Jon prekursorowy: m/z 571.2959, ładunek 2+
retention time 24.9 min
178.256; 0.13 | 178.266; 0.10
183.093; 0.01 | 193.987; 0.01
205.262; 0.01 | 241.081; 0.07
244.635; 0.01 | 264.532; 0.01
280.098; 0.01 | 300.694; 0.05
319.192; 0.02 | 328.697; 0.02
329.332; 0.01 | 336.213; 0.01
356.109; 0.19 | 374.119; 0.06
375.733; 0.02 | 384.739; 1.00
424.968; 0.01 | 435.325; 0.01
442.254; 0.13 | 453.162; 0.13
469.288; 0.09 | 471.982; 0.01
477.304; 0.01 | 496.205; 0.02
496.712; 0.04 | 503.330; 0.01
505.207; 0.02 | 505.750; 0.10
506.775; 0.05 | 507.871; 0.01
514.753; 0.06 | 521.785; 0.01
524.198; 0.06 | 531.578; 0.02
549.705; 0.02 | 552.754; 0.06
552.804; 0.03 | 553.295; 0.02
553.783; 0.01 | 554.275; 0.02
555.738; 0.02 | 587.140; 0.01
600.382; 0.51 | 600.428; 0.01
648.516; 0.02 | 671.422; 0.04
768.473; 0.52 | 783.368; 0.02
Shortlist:
  EEDPAPSRKI (99%)
Precursor error: -0.2 ppm
Explained intensity: 79%
Bond coverage: 7 of 9
Species: Homo sapiens
Stretches of unproven order: S7-K9
Matched peaks: 503.330 y4, 600.382 y5, 300.694 y5++, 671.422 y6, 336.213 y6++, 768.473 y7, 384.739 y7++, 442.254 y8++, 506.775 y9++, 374.119 b3, 505.750 b9++, 375.733 y7-H2O++, 241.081 b2-H2O, 356.109 b3-H2O, 453.162 b4-H2O, 524.198 b5-H2O, 469.288 internal-PSRK

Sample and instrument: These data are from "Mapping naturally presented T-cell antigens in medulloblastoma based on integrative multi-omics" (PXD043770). Sample species: Homo sapiens. Recorded for this sample: material: brain tumor tissue; clinical group: medulloblastoma; extract: HLA class I immunoprecipitation (W6/32). No protease was added before measurement. Instrument: Orbitrap Fusion Lumos, CID.